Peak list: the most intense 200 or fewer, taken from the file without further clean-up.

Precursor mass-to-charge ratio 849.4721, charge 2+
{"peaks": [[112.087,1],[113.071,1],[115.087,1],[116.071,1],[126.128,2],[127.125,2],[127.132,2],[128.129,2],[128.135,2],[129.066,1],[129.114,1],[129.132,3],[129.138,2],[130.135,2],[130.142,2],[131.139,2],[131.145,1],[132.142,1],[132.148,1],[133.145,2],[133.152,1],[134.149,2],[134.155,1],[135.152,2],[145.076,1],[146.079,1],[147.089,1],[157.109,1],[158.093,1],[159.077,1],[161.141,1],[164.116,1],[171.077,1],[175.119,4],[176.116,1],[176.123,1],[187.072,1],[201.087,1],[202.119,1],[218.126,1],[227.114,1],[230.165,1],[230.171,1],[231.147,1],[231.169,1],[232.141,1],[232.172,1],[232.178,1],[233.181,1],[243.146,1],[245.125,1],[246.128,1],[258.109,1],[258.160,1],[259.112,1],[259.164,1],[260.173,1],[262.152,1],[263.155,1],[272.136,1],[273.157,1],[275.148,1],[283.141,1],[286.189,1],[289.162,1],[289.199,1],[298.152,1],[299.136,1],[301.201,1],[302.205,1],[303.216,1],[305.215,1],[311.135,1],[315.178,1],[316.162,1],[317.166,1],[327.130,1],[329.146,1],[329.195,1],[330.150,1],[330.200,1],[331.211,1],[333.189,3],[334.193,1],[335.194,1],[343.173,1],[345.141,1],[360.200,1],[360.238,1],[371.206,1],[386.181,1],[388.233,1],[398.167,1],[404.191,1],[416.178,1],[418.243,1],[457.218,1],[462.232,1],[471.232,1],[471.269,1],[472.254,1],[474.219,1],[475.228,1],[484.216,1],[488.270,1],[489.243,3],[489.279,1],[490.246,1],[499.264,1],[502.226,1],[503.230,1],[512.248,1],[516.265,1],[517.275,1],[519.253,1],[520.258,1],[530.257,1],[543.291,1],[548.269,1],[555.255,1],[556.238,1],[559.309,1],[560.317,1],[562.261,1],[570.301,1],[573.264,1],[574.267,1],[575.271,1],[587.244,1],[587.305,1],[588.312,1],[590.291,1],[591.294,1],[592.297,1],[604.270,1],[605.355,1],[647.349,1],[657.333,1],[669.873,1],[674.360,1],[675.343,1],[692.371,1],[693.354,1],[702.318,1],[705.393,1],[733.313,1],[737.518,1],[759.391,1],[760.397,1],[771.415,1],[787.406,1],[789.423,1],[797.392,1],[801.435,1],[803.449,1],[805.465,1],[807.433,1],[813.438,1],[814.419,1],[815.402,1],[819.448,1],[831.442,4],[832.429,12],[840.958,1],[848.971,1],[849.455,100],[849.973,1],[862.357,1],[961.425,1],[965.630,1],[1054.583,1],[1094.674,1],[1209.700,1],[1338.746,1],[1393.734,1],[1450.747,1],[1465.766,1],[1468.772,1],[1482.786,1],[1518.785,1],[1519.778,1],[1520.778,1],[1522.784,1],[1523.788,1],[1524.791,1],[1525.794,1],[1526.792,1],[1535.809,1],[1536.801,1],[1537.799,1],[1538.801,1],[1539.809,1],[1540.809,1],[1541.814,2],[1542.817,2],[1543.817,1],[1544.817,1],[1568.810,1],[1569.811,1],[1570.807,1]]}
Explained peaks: 175.119 [y1], 129.132 [tag reporter], 489.243 [y5], 130.135 [tag reporter], 128.129 [tag reporter], 127.125 [tag reporter], 128.135 [tag reporter], 130.142 [tag reporter], 129.138 [tag reporter], 126.128 [tag reporter], 134.149 [tag reporter], 127.132 [tag reporter], 133.145 [tag reporter], 135.152 [tag reporter], 131.139 [tag reporter], 132.148 [tag reporter], 132.142 [tag reporter], 131.145 [tag reporter], 133.152 [tag reporter], 134.155 [tag reporter], 360.200 [y4], 158.093 [y1-NH3], 112.087 [immonium R-NH3], 245.125 [y5²⁺], 604.270 [y6], 733.313 [y7], 961.425 [y9], 1209.700 [b5], 176.123 [y1+i], 737.518 [b1], 840.958 [parent-NH3²⁺], 471.232 [y5-H2O], 289.162 [y3], 129.114 [immonium R], 305.215 [whole tag], 157.109 [y1-H2O], 605.355 [b5²⁺], 862.357 [y8], 272.136 [y3-NH3], 669.873 [b6²⁺], 490.246 [y5+i], 587.244 [y6-NH3], 232.141 [y2], 965.630 [b3], 1094.674 [b4], 705.393 [b7²⁺], 1338.746 [b6], 343.173 [y4-NH3]
Call: [+304.2071]-K[+304.2071]VEEDEAGGR, confident, 99%
Modified residues: a TMTpro tag on the N-terminus and a TMTpro tag on K1; Backbone bonds with an ion: 9 of 9; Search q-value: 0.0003; Protein: Ubiquitin recognition factor in ER-associated degradation protein 1 (Ufd1, P70362); Protein's organism: Mus musculus; Observed mass: 1696.930 Da; Order not shown by the fragments: none

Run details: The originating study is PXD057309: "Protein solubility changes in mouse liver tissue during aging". The sample analysed here came from Mus musculus. Sample conditions: run type: fraction series; material: liver; fraction: 22. Enzymatic digestion was performed using trypsin. Spectra were recorded on Orbitrap Exploris 480 using HCD fragmentation.